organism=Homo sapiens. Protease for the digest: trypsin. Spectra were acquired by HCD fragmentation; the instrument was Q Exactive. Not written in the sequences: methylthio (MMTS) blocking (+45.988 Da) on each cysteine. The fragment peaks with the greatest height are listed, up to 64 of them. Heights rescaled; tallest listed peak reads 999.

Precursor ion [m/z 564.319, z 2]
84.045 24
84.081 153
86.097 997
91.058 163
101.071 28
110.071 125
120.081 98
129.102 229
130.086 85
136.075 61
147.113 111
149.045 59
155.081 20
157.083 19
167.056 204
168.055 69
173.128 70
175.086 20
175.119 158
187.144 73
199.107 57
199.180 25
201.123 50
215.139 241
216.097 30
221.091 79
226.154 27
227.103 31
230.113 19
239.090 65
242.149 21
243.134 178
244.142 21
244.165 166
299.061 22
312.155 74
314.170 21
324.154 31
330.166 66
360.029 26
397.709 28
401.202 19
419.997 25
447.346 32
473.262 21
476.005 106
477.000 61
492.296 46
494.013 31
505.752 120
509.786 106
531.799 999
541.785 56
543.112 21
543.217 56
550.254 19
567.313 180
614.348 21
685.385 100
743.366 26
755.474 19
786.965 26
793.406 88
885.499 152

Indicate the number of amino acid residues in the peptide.
Number of residues: 10.

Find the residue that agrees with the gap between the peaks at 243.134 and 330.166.
Taking the difference yields 87.032, in agreement with serine (S), residue mass 87.032.

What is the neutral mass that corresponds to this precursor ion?
The m/z less the proton mass (1.00728), all multiplied by 2, is 1126.623 Da.

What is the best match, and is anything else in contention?
IESIAELQPK
Assignment confidence: near certain, 99%

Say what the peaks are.
84.045  imm E-H2O
84.081  imm K-NH3
86.097  imm L/I
101.071  imm Q
129.102  y1-H2O+
130.086  y1-NH3+
147.113  y1+
215.139  a2+
226.154  y2-H2O+
243.134  b2+
244.165  y2+
312.155  b3-H2O+
314.170  int. IAE
330.166  b3+
401.202  int. ESIA
614.348  y5+
685.385  y6+
885.499  y8+

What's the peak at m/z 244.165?
Peak at m/z 244.165, assigned y2+: the last 2 residues (PK), charge 1+.

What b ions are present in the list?
b2 and b3.

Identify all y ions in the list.
y1, y2, y5, y6 and y8.